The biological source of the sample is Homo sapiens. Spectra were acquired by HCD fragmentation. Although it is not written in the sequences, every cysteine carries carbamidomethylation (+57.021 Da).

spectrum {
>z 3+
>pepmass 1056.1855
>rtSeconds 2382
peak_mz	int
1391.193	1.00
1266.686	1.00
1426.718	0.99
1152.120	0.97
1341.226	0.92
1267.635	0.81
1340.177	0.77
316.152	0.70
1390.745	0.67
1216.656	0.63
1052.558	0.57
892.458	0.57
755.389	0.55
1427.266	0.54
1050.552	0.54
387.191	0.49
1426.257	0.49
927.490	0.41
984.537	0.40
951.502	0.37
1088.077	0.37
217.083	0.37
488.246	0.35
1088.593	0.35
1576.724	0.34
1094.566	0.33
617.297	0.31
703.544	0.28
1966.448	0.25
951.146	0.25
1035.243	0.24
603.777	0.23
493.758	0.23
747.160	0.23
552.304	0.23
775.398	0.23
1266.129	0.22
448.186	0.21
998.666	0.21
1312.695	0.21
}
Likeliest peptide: TDVATFTQGAAPGREDTGLLATTHGPEEAPR
Reliability: 0.60
Fragment annotation: {"217.083": "b2", "316.152": "b3", "387.191": "b4", "488.246": "b5", "617.297": "b6-H2O", "775.398": "y15++", "951.146": "y28+++", "1340.177": "y26++"}